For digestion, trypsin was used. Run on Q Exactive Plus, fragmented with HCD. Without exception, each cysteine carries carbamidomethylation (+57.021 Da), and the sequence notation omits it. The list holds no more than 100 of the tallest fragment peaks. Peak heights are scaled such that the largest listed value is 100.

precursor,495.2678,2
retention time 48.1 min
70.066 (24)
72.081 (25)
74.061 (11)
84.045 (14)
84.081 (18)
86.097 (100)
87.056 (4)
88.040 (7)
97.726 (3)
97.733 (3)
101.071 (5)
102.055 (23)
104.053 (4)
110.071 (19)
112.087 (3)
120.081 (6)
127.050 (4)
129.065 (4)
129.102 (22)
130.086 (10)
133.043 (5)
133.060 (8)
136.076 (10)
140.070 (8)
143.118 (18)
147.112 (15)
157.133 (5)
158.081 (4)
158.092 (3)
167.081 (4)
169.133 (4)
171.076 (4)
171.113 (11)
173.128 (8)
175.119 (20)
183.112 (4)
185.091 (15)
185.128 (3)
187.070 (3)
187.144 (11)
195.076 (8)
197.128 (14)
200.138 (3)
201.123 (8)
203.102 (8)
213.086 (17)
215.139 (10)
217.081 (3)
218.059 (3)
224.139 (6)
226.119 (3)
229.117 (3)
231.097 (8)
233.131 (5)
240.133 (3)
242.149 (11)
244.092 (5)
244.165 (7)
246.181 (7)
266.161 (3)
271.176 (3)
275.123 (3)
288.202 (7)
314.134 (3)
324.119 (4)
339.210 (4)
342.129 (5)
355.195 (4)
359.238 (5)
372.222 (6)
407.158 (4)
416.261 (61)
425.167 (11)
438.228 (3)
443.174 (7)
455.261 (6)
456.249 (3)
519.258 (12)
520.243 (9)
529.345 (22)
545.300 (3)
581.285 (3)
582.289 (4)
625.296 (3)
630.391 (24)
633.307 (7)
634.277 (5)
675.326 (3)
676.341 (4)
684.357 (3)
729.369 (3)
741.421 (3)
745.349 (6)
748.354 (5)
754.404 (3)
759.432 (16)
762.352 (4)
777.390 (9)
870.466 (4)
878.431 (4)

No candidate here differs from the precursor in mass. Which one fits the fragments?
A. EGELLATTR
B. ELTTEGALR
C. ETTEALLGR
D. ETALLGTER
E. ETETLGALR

E, i.e. ETETLGALR. Ion matches (b and y): 2 for A, 5 for B, 4 for C, 3 for D and 8 for E.

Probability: 99%
Peak identities: imm T at 74.06 | imm E-18 at 84.05 | imm L/I at 86.10 | a1 at 102.06 | imm R-17 at 112.09 | y1-17 at 158.09 | y1 at 175.12 | a2 at 203.10 | b2-18 at 213.09 | b2 at 231.10 | int. LGA at 242.15 | y2-17 at 271.18 | y2 at 288.20 | b3-18 at 342.13 | y3 at 359.24 | y4 at 416.26 | b4-18 at 443.17 | y5 at 529.35 | y6 at 630.39 | y7-18 at 741.42 | y7 at 759.43